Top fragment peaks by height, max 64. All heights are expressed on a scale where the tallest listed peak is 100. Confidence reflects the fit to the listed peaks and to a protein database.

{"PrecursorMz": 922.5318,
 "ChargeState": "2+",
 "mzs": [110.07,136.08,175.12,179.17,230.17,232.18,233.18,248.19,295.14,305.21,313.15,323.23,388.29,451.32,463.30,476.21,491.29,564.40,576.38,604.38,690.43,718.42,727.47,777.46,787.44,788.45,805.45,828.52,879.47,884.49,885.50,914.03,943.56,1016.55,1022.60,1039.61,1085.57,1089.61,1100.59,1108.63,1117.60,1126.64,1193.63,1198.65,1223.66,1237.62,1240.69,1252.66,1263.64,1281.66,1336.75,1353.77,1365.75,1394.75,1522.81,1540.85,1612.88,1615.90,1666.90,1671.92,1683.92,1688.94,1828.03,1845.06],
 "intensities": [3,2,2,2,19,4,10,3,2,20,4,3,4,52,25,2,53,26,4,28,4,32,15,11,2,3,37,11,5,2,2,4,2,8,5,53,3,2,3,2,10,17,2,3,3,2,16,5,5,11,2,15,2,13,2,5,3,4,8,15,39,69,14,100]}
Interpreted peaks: 451.32 is y1 | 564.40 is y2 | 727.47 is y3 | 828.52 is y4 | 1039.61 is y6 | 1126.64 is y7 | 1240.69 is y8 | 1353.77 is y9 | 491.29 is b1 | 604.38 is b2 | 718.42 is b3 | 805.45 is b4 | 1016.55 is b6 | 1117.60 is b7 | 1108.63 is y7-H2O | 1223.66 is y8-NH3 | 1336.75 is y9-NH3 | 787.44 is b4-H2O | 884.49 is b5-H2O | 1263.64 is b8-NH3 | 463.30 is a1 | 576.38 is a2 | 690.43 is a3 | 777.46 is a4 | 1089.61 is a7 | 295.14 is int. PNT-H2O | 313.15 is int. PNT | 476.21 is int. PNTY | 136.08 is imm. Y | 305.21 is cleaved tag | 885.50 is b5-H2O iso1
Proposed peptides: {"(tmtpro)-WLNSPNTYLK(tmtpro)": "99%"}
PTMs: a TMTpro tag on the N-terminus and a TMTpro tag on K10 | Molecular formula: C74[13C]14H136N16[15N]4O22 | Calculated monoisotopic mass: 1843.0489 Da | Mass error: +0.1 ppm | Intensity explained: 56% | Cleavages seen: 8 of 9 | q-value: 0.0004 | Protein: Gamma-adducin (LOC103056288, A0A9F2REK1) | Protein's organism: Python bivittatus | Precursor neutral mass: 1843.049 Da | Residues whose order the peaks leave open: P5-N6

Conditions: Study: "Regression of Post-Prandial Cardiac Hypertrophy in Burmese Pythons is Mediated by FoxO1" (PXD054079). The sample was sourced from Python bivittatus. The sample: material: heart ventricle tissue; mixed: pooled feeding timepoints (TMT multiplex). Proteins were proteolysed with trypsin. What were the spectra measured on? Q Exactive HF-X. The software merged each recognised isotope cluster into one peak at charge 1.